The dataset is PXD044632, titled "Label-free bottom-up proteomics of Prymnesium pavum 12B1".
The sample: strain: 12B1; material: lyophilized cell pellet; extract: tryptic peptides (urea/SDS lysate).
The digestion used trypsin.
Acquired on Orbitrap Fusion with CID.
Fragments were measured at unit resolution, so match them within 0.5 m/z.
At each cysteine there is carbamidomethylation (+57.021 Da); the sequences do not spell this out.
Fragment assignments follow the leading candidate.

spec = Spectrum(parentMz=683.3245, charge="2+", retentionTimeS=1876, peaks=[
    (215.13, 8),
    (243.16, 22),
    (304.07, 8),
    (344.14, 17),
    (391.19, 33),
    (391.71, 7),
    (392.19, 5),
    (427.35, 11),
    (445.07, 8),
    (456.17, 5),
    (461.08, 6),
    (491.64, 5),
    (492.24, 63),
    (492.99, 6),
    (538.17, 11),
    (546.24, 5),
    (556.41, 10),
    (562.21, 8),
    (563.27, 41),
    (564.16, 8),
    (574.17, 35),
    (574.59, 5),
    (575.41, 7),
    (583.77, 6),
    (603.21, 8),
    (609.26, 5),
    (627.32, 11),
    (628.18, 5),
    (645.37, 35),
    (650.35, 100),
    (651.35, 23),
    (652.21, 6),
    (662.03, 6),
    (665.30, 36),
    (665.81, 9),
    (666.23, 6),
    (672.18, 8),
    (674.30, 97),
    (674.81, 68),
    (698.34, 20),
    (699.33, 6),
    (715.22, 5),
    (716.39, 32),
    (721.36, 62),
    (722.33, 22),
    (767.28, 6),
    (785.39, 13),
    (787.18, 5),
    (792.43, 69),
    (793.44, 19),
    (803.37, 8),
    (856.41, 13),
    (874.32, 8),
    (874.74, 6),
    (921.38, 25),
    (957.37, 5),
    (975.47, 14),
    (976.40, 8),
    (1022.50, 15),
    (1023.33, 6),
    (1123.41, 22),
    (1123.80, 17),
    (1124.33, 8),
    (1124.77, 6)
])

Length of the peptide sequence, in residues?
Length: 13 residues.

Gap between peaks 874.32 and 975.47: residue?
Peak-to-peak difference 101.15; matches threonine (T), residue mass 101.05.

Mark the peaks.
215.13 is a2, 243.16 is b2, 304.07 is y2, 344.14 is b3, 391.19 is y3, 427.35 is b4-H2O, 492.24 is y4, 556.41 is b5-H2O, 562.21 is y11²⁺, 563.27 is y5, 564.16 is y5 iso1, 574.17 is b5, 627.32 is b6-H2O, 628.18 is b6-H2O iso1, 645.37 is b6, 650.35 is y6, 651.35 is y6 iso1, 674.30 is p-H2O²⁺, 698.34 is b7-H2O, 716.39 is b7, 721.36 is y7, 722.33 is y7 iso1, 785.39 is b8-H2O, 792.43 is y8, 793.44 is y8 iso1, 803.37 is b8, 856.41 is b9-H2O, 874.32 is b9, 921.38 is y9, 957.37 is b10-H2O, 975.47 is b10, 976.40 is b10 iso1, 1022.50 is y10, 1023.33 is y10 iso1, 1123.41 is y11

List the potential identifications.
LETTEAASATSER (prob. 0.99)